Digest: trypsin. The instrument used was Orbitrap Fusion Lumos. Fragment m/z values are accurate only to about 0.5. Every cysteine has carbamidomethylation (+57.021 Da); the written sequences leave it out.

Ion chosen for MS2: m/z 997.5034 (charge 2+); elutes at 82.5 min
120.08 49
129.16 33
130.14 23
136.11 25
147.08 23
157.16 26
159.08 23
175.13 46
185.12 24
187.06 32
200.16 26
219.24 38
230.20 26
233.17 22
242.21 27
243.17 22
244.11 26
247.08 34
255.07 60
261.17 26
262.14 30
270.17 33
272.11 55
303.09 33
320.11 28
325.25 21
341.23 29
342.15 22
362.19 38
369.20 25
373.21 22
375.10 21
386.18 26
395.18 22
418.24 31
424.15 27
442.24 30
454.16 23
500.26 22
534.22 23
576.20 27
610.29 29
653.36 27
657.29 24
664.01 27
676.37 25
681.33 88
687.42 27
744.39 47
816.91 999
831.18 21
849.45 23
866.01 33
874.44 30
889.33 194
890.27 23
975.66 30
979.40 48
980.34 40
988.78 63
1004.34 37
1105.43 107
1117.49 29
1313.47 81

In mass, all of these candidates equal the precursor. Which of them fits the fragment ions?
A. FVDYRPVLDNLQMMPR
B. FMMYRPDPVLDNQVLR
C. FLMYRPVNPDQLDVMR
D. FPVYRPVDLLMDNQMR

Candidate A: FVDYRPVLDNLQMMPR. For the b and y ions, the match counts are 15 for A, 2 for B, 3 for C and 2 for D.

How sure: 99%
Fragment matches: 816.91 -> y13++, 889.33 -> y7+, 1105.43 -> b9+, 681.33 -> b5+, 1313.47 -> y11+, 255.07 -> y2-NH3+, 272.11 -> y2+, 175.13 -> y1+, 362.19 -> b3+, 219.24 -> a2+, 1004.34 -> y8+, 247.08 -> b2+, 1117.49 -> y9+, 653.36 -> a5+, 386.18 -> y3-NH3+, 136.11 -> immonium Y, 849.45 -> a7+, 534.22 -> y4+, 890.27 -> y7+ 13C